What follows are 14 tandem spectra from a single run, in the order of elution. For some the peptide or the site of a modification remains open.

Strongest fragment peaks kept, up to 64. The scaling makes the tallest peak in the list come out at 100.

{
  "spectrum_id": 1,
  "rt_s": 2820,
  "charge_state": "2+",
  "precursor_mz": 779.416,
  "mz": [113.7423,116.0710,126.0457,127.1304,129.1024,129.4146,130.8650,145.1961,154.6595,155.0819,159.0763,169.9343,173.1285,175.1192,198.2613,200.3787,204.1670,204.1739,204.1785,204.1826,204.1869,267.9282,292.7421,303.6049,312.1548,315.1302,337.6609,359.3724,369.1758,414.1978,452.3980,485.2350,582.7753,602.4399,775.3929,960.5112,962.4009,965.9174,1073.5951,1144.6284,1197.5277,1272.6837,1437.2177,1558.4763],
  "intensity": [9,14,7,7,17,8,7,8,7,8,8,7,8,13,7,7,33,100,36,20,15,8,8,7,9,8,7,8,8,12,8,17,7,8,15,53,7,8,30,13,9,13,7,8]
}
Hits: {"ADVGAALGKEEIQTR": "90%"}
Monoisotopic mass: 1556.8158 Da
Backbone bonds with an ion: 6 of 14
Annotation: 159.08: a2, 175.12: y1, 414.20: b5, 485.24: b6, 775.39: y6, 960.51: y8, 1073.60: y9, 1144.63: y10, 1272.68: y12

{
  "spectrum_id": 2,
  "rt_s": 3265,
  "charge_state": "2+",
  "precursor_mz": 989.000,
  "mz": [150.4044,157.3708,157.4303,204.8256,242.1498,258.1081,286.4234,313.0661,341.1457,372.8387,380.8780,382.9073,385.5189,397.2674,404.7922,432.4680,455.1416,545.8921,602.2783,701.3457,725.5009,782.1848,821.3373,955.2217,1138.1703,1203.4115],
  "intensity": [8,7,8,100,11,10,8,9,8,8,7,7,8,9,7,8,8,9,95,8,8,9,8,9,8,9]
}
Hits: {"IQETLSTAASSSVVPAGDDK with an M+1 precursor": "60%", "something unlisted": "40%"}
Annotation: 242.15: b2, 341.15: internal PAGD, 602.28: y6, 701.35: y7

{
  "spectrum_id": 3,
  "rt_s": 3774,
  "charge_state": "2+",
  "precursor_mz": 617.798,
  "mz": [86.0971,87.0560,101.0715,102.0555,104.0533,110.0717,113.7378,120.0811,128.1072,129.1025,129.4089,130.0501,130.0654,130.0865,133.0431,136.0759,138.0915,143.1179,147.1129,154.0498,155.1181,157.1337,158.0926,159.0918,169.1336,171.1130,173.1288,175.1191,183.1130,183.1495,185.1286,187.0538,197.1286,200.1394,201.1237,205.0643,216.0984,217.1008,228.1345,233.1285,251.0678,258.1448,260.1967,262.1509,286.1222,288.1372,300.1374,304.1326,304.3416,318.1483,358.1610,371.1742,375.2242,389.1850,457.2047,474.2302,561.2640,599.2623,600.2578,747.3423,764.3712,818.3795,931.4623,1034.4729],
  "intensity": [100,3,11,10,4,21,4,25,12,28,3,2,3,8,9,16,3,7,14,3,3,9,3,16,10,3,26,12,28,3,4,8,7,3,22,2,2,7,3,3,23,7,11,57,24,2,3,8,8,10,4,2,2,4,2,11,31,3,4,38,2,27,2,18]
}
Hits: {"VTCLAWSPDSR": "99%"}
Monoisotopic mass: 1233.5812 Da
Backbone bonds with an ion: 8 of 10
Annotation: 86.10: L/I immonium, 157.13: internal LA-CO, 158.09: y1-NH3, 159.09: W immonium, 173.13: a2, 175.12: y1, 183.11: b2-H2O, 185.13: internal LA, 187.05: internal TC-H2O, 201.12: b2, 205.06: internal TC, 217.10: internal CL, 262.15: y2, 286.12: b3-H2O, 288.14: internal CLA, 300.14: internal TCL-H2O, 304.13: b3, 318.15: internal TCL, 371.17: internal WSP, 389.19: internal TCLA, 457.20: y4-NH3, 474.23: y4, 561.26: y5, 747.34: y6, 818.38: y7, 931.46: y8, 1034.47: y9

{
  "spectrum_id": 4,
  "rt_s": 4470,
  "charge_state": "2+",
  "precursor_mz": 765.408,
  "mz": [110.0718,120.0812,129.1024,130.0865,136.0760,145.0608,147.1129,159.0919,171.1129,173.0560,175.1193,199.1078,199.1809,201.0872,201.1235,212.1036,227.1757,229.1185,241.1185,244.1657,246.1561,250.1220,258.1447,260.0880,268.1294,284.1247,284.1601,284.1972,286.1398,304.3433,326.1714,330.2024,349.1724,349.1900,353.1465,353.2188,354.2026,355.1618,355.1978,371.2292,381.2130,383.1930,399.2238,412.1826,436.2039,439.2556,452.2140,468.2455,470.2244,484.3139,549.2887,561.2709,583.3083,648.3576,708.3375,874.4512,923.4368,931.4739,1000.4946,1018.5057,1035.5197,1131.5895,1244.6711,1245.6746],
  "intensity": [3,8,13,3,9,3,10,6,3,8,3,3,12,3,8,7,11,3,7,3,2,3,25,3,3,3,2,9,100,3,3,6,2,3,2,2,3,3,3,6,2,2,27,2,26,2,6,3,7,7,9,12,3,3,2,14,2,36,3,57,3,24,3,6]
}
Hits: no peptide assigned

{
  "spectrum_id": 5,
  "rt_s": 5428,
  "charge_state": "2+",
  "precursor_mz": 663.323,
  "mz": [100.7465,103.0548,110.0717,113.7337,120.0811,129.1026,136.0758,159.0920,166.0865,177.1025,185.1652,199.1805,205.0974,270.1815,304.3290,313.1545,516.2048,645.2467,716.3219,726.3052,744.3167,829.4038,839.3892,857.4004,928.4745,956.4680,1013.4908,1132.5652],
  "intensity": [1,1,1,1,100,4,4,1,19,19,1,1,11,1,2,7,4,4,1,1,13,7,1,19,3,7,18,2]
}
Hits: {"ERDDEVIVGFF": "99%"}
Monoisotopic mass: 1324.6299 Da
Backbone bonds with an ion: 7 of 10
Annotation: 120.08: F immonium, 166.09: y1, 177.10: internal GF-CO, 205.10: internal GF, 270.18: internal IVG, 313.15: y2, 516.20: b4, 645.25: b5, 716.32: a6, 726.31: b6-H2O, 744.32: b6, 829.40: a7, 839.39: b7-H2O, 857.40: b7, 928.47: a8, 956.47: b8, 1013.49: b9

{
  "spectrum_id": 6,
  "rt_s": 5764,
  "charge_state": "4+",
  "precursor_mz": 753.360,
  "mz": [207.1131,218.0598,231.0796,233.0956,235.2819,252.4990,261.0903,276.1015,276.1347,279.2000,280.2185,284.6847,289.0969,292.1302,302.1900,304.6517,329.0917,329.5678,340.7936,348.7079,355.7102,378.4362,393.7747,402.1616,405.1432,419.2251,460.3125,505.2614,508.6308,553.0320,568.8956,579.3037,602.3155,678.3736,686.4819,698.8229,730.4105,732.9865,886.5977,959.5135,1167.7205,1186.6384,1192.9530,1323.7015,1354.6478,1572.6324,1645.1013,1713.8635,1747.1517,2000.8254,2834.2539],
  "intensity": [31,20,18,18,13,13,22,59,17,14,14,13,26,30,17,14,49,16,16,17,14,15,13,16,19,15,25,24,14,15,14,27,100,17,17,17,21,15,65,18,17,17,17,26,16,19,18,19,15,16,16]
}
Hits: {"SGMEC[+57.0215]GASFGEMLDLVHNITQKPTQEK with an M+3 precursor": "90%"}
Monoisotopic mass: 3006.3885 Da
Backbone bonds with an ion: 8 of 26
Annotation: 276.10: b3, 289.10: internal C[+57.0215]GA, 292.13: internal SFG, 405.14: b4, 505.26: y4, 602.32: y5, 730.41: y6, 959.51: y8, 1186.64: y10, 1323.70: y11

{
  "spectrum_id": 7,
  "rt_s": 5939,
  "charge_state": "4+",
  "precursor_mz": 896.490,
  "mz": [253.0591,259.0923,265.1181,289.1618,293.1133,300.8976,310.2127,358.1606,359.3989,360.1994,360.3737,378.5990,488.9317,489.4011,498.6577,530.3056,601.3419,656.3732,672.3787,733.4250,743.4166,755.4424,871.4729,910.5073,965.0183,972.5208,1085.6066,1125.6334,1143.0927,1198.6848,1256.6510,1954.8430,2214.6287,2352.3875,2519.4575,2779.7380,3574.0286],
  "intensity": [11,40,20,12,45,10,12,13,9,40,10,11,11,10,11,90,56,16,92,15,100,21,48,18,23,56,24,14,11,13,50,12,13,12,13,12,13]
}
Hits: {"SRLEAVVQNKPQLSETFVEEVILTQAAAGIANR with an M+1 precursor": "90%"}
Monoisotopic mass: 3580.9213 Da
Backbone bonds with an ion: 14 of 32
Annotation: 259.09: internal EE, 289.16: y2, 358.16: internal VEE, 360.20: y3, 530.31: y5, 601.34: y6, 656.37: b6, 672.38: y7, 743.42: y8, 755.44: b7, 871.47: y9, 972.52: y10, 1085.61: y11, 1125.63: b10, 1143.09: b20 2+, 1198.68: y12

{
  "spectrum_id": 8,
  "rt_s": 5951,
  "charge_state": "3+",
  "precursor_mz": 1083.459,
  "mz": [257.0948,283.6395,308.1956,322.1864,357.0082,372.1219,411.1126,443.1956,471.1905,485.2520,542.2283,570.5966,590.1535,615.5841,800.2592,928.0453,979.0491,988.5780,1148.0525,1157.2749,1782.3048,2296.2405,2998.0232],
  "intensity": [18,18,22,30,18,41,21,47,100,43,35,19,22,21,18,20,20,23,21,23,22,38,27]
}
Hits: {"C[+39.9949]LDVAGSEGSGNIATYAC[+57.0215]SGEQDQYFYFR": "40%", "something unlisted": "60%"}
Annotation: 257.09: b2, 322.19: y2, 372.12: b3, 443.20: a4, 471.19: b4, 485.25: y3, 542.23: b5

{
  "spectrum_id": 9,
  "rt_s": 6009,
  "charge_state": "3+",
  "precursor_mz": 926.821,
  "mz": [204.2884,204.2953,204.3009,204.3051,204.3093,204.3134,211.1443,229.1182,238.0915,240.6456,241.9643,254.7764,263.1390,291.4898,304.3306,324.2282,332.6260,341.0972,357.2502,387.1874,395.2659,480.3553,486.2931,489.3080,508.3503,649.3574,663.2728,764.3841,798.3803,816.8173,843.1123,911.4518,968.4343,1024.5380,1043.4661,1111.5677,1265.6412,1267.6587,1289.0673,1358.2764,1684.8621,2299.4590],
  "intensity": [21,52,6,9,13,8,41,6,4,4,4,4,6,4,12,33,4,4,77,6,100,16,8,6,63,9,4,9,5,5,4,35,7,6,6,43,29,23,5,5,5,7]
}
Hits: {"PLIAIPTTAGTGSETTGVSIFDYEPLK": "90%"}
Monoisotopic mass: 2777.4375 Da
Backbone bonds with an ion: 12 of 26
Annotation: 211.14: b2, 324.23: b3, 357.25: y3, 395.27: b4, 480.36: a5, 486.29: y4, 508.35: b5, 649.36: y5, 764.38: y6, 911.45: y7, 1024.54: y8, 1111.57: y9, 1267.66: y11

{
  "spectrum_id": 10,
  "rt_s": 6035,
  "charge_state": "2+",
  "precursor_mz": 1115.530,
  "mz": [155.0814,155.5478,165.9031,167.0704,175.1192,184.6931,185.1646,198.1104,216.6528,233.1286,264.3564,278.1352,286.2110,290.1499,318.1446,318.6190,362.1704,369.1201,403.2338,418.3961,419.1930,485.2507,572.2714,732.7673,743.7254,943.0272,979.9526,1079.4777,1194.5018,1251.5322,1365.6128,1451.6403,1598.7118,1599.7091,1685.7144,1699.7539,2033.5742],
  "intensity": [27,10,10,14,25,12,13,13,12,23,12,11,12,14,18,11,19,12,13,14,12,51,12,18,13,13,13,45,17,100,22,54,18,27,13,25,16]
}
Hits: {"VLGPYTFSIGDTSGFSDYFR with an M+1 precursor": "90%"}
Monoisotopic mass: 2228.0426 Da
Backbone bonds with an ion: 8 of 19
Annotation: 155.08: internal GP, 175.12: y1, 185.16: a2, 318.14: internal GPY, 362.17: internal PYT, 419.19: internal GPYT, 485.25: y3, 1079.48: y9, 1194.50: y10, 1251.53: y11, 1451.64: y13, 1598.71: y14, 1599.71: y14 13C, 1699.75: y15

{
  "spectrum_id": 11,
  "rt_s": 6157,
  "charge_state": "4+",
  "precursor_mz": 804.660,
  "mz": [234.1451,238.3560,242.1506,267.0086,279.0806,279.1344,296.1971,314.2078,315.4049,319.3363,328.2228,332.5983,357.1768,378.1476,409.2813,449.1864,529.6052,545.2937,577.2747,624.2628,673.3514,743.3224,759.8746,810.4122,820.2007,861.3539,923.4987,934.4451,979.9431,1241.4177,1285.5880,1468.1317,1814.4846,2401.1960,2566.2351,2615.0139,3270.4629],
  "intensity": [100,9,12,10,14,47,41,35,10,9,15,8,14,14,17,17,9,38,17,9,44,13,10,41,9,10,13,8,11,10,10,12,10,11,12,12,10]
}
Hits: {"LVTLLQTLGDRFSDQEIDDMLHGAPVDSK with an M+2 precursor": "60%", "something unlisted": "40%"}
Annotation: 234.15: y2, 242.15: internal LQ, 296.20: b3-H2O, 314.21: b3, 328.22: internal TLL, 409.28: b4-H2O, 545.29: y5, 673.35: y7, 810.41: y8, 923.50: y9

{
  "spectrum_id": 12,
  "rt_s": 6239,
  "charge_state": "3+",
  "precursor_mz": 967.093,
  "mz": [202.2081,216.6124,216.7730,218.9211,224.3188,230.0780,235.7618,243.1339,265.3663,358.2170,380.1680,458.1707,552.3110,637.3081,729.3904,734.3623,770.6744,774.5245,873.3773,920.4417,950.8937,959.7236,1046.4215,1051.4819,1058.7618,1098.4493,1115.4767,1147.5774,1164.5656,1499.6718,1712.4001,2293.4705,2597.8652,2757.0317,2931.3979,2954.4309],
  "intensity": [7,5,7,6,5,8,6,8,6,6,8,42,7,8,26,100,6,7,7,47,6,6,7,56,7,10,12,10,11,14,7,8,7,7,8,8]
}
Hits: {"QNHTC[+57.0215]IGGDEPGMGDYLMWPWFER with an M+3 precursor": "90%"}
Monoisotopic mass: 2895.2203 Da
Backbone bonds with an ion: 7 of 23
Annotation: 230.08: internal GGD, 380.17: b3, 458.17: internal PGMGD, 637.31: y4, 734.36: y5, 920.44: y6, 1051.48: y7, 1164.57: y8, 1499.67: y11

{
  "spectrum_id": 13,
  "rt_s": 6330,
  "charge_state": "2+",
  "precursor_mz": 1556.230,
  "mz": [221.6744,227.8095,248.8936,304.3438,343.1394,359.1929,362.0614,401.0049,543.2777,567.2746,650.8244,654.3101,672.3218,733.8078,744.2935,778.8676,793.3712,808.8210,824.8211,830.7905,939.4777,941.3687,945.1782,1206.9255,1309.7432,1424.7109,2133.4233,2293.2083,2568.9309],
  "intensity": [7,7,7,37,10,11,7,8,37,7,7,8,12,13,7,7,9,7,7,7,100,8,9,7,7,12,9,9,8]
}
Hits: {"NASNYFAEIEQSAFNPASMVPGIEPSPDK with an M+1 precursor": "60%", "something unlisted": "40%"}
Annotation: 359.19: y3, 543.28: y5, 654.31: y6-H2O, 672.32: y6, 939.48: y9, 1424.71: y14

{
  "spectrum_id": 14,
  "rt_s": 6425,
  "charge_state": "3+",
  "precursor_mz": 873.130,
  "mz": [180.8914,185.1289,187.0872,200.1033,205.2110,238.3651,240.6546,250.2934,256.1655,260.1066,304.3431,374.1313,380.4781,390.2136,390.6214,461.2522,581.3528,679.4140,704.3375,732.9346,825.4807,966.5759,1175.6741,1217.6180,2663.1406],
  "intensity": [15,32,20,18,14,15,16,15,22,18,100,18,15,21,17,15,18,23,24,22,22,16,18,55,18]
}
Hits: {"ALAQPVVASQAYTVSAEILNEAGWK with an M+1 precursor": "90%"}
Monoisotopic mass: 2615.3595 Da
Backbone bonds with an ion: 7 of 24
Annotation: 185.13: b2, 256.17: b3, 390.21: y3, 461.25: y4, 679.41: b7, 704.34: y6, 1217.62: y11

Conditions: Cleaved with trypsin. The experiment used Q Exactive as its mass spectrometer.